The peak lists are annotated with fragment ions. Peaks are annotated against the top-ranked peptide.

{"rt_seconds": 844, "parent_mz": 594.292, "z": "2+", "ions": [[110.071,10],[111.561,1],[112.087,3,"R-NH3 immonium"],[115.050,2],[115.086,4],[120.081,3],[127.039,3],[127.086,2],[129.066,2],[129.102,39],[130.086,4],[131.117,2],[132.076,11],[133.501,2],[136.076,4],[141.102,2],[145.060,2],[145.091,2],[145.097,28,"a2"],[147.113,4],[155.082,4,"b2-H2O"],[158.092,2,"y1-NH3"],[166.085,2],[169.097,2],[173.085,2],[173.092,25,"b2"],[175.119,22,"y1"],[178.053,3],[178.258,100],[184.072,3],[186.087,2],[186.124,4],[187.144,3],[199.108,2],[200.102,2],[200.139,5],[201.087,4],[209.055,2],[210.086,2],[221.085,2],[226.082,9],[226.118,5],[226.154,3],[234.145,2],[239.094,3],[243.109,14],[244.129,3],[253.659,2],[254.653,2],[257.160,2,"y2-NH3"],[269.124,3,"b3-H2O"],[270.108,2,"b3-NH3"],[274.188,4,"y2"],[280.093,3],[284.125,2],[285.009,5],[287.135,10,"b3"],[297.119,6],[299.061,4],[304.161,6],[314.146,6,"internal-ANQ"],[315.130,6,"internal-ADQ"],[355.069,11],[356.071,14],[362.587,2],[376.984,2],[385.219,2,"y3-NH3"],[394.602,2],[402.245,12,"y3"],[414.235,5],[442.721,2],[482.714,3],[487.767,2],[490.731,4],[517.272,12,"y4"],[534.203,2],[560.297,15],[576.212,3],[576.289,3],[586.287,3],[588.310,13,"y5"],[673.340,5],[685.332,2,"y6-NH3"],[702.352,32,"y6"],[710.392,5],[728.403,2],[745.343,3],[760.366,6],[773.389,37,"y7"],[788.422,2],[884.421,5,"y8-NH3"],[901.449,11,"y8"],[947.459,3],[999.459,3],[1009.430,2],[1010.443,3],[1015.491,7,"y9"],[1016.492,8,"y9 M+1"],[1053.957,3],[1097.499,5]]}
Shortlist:
#1 TANQANADQVR | 99%
Matched intensity: 38% | Backbone bonds with an ion: 9 of 10 | Measured neutral mass: 1186.569 Da | Order not shown by the fragments: T1-A2

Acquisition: The protease used was trypsin. The mass spectrometer used was Orbitrap Fusion Lumos, with HCD as the fragmentation method.